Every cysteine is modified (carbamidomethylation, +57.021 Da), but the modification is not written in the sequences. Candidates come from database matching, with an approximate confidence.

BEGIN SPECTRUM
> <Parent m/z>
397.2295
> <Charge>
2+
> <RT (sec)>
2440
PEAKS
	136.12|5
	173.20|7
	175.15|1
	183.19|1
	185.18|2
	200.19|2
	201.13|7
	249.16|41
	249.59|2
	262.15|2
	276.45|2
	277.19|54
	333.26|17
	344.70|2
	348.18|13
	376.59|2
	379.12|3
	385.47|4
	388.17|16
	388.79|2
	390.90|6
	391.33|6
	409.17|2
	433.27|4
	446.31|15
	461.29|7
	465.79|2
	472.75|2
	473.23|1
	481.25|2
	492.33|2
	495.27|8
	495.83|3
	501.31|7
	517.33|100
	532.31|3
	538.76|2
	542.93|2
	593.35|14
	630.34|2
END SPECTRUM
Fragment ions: 517.33 y5 | 277.19 b2 | 249.16 a2 | 333.26 y3 | 388.17 prec-18^2+ | 446.31 y4 | 348.18 b3 | 461.29 b4 | 433.27 a4 | 532.31 b5 | 262.15 y2 | 630.34 y6 | 175.15 y1
Assignment: YLAIASR - 99%
Precursor mass error: -6.2 ppm
Bond coverage: 6 of 6
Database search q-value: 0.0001
Protein match: dolichyl-diphosphooligosaccharide--protein glycotransferase (AB1Y20_002495, A0AB34JBU5)
Residues: 860-866

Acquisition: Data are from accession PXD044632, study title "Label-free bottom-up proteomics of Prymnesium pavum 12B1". Sample from Prymnesium parvum. Enzyme used for proteolysis: trypsin. Peptides were fragmented with CID and the spectra were recorded on Orbitrap Fusion. Expect fragment mass errors of up to 0.5 m/z.